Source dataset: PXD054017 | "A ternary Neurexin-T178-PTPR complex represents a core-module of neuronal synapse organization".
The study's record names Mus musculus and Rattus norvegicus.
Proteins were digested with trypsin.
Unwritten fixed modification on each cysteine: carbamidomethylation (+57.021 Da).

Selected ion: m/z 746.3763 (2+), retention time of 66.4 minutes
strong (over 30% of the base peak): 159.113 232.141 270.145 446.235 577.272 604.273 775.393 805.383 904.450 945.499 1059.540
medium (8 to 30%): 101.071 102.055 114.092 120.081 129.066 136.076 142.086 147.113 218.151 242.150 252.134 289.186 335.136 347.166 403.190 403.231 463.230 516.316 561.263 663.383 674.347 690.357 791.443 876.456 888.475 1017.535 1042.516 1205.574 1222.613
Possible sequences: {"(fo)-IQYNGLTLDVDGR": "85%"}
Molecular formula: C64H102N18O23
Calculated monoisotopic mass: 1490.7365 Da
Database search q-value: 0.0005
Residues the ladder does not order: G12-R13
Ions assigned: 101.07: Imm-Q; 114.09: a(1); 136.08: Imm-Y; 142.09: b(1); 232.14: y(2); 242.15: a(2); 252.13: b(2)-H2O; 270.15: b(2); 335.14: internal YNG; 347.17: y(3); 446.24: y(4); 561.26: y(5); 604.27: b(5); 674.35: y(6); 775.39: y(7); 888.48: y(8); 945.50: y(9); 1042.52: y(10)-NH3; 1059.54: y(10); 1205.57: y(11)-NH3; 1222.61: y(11)